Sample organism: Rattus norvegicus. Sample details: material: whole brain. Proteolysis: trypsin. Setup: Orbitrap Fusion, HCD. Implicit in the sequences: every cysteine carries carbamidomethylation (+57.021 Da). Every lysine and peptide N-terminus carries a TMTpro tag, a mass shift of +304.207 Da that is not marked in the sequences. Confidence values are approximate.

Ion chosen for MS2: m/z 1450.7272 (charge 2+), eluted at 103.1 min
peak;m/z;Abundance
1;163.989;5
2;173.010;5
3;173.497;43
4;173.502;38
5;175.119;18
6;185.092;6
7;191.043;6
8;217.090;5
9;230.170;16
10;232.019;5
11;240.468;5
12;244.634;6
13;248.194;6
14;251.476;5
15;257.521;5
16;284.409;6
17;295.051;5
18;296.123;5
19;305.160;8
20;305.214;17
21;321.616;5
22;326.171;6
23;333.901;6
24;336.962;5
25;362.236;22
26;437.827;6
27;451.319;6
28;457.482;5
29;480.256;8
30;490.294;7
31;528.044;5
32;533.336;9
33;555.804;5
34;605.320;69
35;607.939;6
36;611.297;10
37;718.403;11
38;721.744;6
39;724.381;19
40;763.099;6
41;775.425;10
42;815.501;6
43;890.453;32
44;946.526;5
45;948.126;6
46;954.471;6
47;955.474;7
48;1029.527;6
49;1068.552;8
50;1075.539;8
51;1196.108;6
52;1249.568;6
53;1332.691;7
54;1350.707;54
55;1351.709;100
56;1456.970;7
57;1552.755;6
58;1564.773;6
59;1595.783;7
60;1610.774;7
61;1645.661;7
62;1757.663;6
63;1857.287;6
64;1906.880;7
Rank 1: GQDLGDTTTLEDPSVITEIMSAFR 0.99
PTMs: only the fixed ones; Chemical formula: C118[13C]7H203N29[15N]2O45S; Intensity explained: 40%; Backbone bonds with an ion: 13 of 23; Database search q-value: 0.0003; Organism: Rattus norvegicus; Residues whose order the peaks leave open: T8-D12, P13-I16, T17-E18, S21-F23
Interpreted peaks: [(175.12, "y1"), (480.26, "y4"), (611.30, "y5"), (724.38, "y6"), (954.47, "y8"), (1350.71, "y12"), (955.47, "y17²⁺"), (362.24, "b1"), (490.29, "b2"), (605.32, "b3"), (718.40, "b4"), (775.43, "b5"), (890.45, "b6"), (305.16, "y2-NH3"), (1332.69, "y12-H2O"), (305.21, "tag ion")]